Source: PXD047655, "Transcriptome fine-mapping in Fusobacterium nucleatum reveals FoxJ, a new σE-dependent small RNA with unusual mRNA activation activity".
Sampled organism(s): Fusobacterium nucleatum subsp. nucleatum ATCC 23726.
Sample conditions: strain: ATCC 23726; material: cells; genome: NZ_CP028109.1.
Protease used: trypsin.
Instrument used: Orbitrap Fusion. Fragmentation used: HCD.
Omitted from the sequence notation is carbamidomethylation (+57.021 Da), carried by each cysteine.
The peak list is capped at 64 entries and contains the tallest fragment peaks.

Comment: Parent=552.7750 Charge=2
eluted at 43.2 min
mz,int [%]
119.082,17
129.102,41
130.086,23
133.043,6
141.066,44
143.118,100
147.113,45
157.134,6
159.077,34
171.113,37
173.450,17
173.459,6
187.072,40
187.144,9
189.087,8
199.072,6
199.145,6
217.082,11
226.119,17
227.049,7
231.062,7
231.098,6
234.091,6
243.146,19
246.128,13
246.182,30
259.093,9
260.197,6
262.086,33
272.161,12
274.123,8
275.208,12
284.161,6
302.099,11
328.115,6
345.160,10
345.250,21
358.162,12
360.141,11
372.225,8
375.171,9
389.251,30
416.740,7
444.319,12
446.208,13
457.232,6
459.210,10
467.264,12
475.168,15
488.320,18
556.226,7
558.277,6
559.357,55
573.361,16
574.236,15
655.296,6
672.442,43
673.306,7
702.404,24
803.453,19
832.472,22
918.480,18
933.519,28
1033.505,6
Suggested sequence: ADDTEEVVVK - 99%
Mods: none
Molecular formula: C46H77N11O20
Calculated monoisotopic mass: 1103.5346 Da
Error: +0.7 ppm
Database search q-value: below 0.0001
Protein match: Adenylate kinase (adk, Q8RE31)
Taxon: Fusobacterium nucleatum
Neutral mass: 1103.535 Da
Residues whose order the peaks leave open: none
Ion assignments:
147.113 → y1
246.182 → y2
345.250 → y3
444.319 → y4
573.361 → y5
702.404 → y6
803.453 → y7
918.480 → y8
1033.505 → y9
187.072 → b2
302.099 → b3
129.102 → y1-H2O
130.086 → y1-NH3
159.077 → a2
358.162 → int(EEV)
360.141 → int(TEE)
457.232 → int(EEVV)
459.210 → int(TEEV)
475.168 → int(DTEE)
Likely also present: GITCIAVNKK/2 at m/z 552.31, with b2 171.113, b3 272.161, y2 275.208, y3 389.251, y4 488.320, y5 559.357, y6 672.442, y7 832.472, y8 933.519